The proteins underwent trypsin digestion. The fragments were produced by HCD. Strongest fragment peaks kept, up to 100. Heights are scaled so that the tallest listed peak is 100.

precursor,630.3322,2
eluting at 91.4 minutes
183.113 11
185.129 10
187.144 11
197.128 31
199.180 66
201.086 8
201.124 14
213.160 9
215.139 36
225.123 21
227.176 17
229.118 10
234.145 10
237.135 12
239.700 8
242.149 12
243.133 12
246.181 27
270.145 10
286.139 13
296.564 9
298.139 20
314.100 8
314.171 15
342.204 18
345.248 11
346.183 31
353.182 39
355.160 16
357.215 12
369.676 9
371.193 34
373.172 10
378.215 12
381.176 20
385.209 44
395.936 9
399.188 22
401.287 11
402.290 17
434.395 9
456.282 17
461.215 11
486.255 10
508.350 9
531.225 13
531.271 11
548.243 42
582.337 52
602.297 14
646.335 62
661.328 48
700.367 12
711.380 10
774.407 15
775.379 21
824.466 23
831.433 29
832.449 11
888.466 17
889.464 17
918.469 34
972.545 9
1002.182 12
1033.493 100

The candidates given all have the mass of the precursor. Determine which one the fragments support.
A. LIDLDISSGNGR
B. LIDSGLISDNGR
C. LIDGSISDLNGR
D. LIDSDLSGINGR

B fits best.

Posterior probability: 99%
Assignments:
  199.180 a2
  227.176 b2
  342.204 b3
  346.183 y3
  373.172 int(IDSG)
  461.215 y4
  486.255 b5
  548.243 y5
  661.328 y6
  774.407 y7
  831.433 y8
  918.469 y9
  1033.493 y10
Probable second peptide in the scan: ELQLEPM[+15.9949]VQR, 2+, precursor 629.83. Ions: b2 243.133, b3 371.193, y5 646.335, y6 775.379, y7 888.466